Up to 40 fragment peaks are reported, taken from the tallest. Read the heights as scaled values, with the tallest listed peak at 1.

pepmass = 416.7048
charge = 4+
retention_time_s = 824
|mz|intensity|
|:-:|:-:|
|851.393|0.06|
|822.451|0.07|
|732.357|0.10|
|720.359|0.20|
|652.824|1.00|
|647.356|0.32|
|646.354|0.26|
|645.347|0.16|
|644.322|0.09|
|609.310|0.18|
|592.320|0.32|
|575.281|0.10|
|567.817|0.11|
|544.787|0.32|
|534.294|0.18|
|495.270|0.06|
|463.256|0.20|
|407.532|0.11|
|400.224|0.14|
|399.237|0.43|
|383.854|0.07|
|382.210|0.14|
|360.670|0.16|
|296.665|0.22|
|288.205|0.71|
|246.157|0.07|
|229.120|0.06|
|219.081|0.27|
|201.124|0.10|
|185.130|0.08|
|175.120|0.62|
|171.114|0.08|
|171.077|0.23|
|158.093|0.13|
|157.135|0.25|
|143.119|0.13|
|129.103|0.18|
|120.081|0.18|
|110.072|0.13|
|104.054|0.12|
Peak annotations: 652.824 is y11^2 | 175.120 is y1 | 544.787 is y9^2 | 463.256 is y8^2 | 609.310 is y10^2 | 158.093 is y1-17 | 110.072 is imm H | 104.054 is imm M | 201.124 is a2 | 246.157 is y2 | 229.120 is b2
Interpretation: IDMSEYGERHTVAR (0.99)
Monoisotopic mass: 1662.7784 Da | Matched intensity: 35% | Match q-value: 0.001 | Protein match: Clp protease ClpC (C3Y92_06035, A0A4P6HI48) | Protein positions: 677-690 | Measured neutral mass: 1662.790 Da

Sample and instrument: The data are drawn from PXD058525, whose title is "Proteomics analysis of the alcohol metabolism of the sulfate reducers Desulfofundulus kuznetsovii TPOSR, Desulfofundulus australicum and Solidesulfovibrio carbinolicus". The sample: material: cells; genotype: wild type; treatment: electron donor: ethanol; dose: 20 mM; medium: sulfate basal medium with cobalt and vitamin B12; time: mid-exponential phase. Cleaved with trypsin. MS/MS on Orbitrap Exploris 480, fragmentation by HCD.